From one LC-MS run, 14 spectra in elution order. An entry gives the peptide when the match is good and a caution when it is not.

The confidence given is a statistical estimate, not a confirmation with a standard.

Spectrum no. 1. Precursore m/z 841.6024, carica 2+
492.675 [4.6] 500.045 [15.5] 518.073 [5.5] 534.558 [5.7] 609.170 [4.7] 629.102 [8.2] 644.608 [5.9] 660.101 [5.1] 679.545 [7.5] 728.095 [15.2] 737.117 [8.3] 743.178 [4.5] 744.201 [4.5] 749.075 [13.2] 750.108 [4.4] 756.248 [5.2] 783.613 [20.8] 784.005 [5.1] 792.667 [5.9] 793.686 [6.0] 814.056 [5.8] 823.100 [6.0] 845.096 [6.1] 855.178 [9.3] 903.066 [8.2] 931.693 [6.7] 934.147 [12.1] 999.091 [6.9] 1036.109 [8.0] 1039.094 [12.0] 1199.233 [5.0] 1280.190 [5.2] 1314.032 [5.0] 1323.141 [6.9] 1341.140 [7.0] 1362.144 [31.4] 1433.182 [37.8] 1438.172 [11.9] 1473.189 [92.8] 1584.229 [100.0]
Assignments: nothing assigned
Peptide: no confident match

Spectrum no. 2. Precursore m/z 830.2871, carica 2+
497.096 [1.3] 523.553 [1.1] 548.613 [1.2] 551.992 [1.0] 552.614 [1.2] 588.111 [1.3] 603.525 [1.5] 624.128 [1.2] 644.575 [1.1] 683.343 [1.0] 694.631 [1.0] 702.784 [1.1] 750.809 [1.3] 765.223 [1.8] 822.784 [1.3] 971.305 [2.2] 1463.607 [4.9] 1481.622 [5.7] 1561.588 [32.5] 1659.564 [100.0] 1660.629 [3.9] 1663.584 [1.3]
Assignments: nothing assigned
Peptide: not identified

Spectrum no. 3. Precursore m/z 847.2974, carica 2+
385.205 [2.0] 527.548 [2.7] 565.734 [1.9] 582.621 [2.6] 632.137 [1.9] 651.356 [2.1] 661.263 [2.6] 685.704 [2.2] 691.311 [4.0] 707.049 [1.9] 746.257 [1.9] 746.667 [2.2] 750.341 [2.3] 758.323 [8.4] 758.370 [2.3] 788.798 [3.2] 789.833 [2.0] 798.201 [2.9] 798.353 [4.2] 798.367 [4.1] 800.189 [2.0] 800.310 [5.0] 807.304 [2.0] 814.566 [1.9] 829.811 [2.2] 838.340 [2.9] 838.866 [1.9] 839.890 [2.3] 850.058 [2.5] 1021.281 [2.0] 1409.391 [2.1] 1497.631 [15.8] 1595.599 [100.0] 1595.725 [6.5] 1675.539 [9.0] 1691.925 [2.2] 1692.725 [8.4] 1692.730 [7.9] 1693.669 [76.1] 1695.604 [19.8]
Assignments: nothing assigned
Peptide: unidentified

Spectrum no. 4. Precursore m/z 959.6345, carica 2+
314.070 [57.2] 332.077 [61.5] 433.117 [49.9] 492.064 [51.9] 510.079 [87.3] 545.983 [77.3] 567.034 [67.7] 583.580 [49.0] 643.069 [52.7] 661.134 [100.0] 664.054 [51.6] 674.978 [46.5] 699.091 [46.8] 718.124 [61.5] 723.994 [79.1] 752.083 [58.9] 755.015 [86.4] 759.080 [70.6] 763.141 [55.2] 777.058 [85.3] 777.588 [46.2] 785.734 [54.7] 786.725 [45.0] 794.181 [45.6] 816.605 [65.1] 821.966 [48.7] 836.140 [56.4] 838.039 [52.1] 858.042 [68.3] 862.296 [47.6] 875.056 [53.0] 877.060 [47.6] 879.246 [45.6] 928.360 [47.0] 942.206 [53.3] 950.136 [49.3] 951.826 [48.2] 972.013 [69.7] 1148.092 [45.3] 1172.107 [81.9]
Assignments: nothing assigned
Peptide: no confident match

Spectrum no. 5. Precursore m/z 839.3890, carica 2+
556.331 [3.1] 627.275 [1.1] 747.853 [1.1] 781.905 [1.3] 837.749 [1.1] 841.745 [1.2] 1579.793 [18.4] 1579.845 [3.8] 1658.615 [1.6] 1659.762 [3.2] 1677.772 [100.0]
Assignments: nothing assigned
Peptide: not identified

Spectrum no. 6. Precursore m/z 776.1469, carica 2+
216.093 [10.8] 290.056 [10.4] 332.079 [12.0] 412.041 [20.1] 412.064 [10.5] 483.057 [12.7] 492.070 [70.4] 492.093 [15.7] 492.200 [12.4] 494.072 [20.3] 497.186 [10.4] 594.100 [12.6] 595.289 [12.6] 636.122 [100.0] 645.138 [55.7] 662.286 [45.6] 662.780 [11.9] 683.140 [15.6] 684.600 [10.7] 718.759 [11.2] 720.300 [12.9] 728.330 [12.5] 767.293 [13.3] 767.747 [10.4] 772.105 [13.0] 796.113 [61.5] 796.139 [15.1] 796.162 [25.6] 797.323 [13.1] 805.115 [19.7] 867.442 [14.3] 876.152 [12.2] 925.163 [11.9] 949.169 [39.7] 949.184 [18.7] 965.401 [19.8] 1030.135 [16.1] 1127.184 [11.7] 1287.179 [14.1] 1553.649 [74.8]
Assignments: nothing assigned
Peptide: no peptide assigned

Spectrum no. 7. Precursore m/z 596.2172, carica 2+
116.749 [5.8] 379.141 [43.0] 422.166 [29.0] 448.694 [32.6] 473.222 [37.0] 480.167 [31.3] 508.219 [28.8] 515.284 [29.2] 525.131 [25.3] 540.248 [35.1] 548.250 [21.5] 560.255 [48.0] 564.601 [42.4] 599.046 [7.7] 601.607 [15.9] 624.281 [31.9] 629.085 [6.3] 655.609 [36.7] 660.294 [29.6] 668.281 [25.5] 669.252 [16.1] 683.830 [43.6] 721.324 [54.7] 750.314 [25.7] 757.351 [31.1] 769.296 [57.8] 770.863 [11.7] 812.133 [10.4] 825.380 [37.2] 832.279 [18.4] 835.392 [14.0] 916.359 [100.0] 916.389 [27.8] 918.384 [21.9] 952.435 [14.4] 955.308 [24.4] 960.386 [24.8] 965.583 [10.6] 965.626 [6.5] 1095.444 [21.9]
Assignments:
y4	508.219
y6	769.296
y7	916.359
Peptide: DC[Carbamidomethyl]FTC[Carbamidomethyl]SNC[Carbamidomethyl]K
ID confidence: fair, 70%

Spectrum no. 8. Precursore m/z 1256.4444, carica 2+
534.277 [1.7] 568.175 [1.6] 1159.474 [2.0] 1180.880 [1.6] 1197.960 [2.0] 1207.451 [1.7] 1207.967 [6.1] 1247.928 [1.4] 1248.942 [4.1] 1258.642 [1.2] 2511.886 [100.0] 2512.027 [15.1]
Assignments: nothing assigned
Peptide: unknown

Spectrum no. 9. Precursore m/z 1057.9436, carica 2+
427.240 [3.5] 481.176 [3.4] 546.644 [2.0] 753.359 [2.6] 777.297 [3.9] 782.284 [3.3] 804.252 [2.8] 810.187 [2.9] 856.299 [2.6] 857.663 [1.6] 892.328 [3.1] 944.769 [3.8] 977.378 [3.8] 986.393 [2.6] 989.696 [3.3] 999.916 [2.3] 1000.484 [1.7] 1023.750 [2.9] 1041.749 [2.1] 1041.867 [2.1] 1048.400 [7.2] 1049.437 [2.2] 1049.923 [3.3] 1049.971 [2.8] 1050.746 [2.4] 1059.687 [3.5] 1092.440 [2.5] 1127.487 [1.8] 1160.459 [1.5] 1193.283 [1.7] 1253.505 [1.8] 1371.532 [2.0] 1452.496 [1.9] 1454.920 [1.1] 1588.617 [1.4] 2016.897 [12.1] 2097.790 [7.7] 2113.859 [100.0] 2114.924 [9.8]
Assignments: nothing assigned
Peptide: unknown

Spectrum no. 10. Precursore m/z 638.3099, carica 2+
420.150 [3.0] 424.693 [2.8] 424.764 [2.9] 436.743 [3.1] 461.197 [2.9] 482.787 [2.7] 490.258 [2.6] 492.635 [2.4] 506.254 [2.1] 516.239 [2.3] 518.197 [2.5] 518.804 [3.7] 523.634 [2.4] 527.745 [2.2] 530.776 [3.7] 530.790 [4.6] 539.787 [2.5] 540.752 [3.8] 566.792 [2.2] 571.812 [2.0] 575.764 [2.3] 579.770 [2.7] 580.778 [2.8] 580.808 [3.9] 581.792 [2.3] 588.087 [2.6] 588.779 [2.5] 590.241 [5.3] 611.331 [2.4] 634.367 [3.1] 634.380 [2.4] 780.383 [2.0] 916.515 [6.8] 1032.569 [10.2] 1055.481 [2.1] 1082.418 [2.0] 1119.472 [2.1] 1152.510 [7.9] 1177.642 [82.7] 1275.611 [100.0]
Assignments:
y8^2+	482.787
b10-H3PO4^2+	530.776
b10^2+	579.770
y5	634.367
precursor	1275.611
Peptide: S[Phospho]GSTTKNRFVV
ID confidence: tentative, 40%
Next best: SGS[Phospho]TTKNRFVV [speculative, 25%]

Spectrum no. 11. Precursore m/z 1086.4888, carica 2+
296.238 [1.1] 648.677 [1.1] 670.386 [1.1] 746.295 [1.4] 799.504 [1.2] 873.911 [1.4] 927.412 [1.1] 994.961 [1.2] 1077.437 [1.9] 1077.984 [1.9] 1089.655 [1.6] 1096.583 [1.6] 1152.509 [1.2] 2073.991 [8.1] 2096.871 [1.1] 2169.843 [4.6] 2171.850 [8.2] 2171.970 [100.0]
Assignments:
b6	670.386
precursor-NH3^2+	1077.984
b10	1096.583
precursor	2171.970
Peptide: LLKEGEEPTVYS[Phospho]DEEEPK
ID confidence: speculative, 35%
Next best: LLKEGEEPTVY[Phospho]SDEEEPK [speculative, 25%]

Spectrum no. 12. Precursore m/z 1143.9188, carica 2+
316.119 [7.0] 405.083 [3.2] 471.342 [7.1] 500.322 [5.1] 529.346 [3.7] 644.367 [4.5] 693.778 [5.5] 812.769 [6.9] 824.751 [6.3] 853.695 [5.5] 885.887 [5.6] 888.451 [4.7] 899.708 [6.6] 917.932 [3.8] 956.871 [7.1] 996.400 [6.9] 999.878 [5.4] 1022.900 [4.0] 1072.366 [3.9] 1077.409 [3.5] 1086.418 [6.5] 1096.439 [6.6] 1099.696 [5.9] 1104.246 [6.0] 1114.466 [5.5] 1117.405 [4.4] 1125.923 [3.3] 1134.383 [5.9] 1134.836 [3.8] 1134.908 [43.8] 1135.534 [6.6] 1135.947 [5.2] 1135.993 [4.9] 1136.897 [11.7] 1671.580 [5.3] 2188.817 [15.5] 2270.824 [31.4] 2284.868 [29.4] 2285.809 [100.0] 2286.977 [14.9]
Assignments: nothing assigned
Peptide: no reliable match

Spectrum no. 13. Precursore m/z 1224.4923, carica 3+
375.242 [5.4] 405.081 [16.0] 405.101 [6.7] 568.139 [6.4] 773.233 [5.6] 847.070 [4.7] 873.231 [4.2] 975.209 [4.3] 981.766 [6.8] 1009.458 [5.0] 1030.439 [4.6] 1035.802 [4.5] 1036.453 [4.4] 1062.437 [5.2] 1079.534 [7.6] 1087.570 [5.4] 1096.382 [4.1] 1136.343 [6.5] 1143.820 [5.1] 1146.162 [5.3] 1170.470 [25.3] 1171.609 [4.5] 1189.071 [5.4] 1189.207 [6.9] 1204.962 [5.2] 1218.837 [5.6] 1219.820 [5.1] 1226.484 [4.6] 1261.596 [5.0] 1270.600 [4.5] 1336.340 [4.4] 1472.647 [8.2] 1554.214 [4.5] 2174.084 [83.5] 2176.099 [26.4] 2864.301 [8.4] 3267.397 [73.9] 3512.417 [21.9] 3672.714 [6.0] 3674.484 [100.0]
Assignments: nothing assigned
Peptide: no confident match

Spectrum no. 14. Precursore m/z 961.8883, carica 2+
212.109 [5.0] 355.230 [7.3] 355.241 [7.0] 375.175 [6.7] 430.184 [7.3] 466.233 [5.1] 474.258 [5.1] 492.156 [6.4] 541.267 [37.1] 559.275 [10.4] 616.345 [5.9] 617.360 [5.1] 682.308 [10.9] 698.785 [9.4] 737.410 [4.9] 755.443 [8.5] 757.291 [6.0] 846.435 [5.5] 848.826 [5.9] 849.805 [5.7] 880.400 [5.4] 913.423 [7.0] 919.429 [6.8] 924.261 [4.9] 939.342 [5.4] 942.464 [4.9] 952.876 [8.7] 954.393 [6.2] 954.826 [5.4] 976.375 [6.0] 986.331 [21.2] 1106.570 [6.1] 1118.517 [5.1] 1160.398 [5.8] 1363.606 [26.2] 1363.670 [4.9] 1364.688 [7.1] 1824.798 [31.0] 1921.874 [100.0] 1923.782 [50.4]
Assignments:
b3	355.230
b8-H2O	919.429
precursor-H2O^2+	952.876
y8	986.331
y10	1160.398
Peptide: LLQTC[Carbamidomethyl]FSSPADDS[Phospho]MDR
ID confidence: tentative, 55%

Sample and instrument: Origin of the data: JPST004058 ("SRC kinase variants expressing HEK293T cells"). Biological source: Homo sapiens. Sample details: strain: HEK293T; material: cell lysate; extract: TiO2 phosphopeptide enrichment. The enzyme used for digestion was trypsin.